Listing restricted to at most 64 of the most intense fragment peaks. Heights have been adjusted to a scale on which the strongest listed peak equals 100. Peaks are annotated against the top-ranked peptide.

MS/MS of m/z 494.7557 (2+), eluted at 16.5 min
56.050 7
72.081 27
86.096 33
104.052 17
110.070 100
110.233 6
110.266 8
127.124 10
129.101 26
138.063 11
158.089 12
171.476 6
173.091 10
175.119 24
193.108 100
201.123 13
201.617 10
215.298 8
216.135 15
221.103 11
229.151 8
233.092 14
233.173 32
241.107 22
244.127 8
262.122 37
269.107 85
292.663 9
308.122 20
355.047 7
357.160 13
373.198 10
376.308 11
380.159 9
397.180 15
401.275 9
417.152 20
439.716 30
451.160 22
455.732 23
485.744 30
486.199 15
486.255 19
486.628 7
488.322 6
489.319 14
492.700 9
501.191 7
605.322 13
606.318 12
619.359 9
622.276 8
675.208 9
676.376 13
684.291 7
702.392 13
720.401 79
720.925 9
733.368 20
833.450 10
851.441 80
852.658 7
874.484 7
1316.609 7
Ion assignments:
175.119	y(1)
488.322	y(4)
619.359	y(5)
720.401	y(6)
851.441	y(7)
269.107	b(2)
501.191	b(4)
702.392	y(6)-H2O
833.450	y(7)-H2O
241.107	a(2)
485.744	precursor-H2O^2
201.123	int SI
86.096	imm L/I
104.052	imm M
110.070	imm H
Proposed peptide: HMTMSILR [99%]
Monoisotopic mass: 987.4994 Da
Share of listed intensity explained: 42%
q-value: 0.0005
Protein match: Inactive serine protease 54 (PRSS54, F7C934)
Taxon: Equus caballus

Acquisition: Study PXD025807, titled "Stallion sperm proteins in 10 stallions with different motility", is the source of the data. Organism(s): Equus caballus. The sample: material: spermatozoa; method: reversed-phase UHPLC, positive ESI, Q-TOF, auto MS/MS, label-free. enzyme=trypsin. MS2 fragmentation method: CID.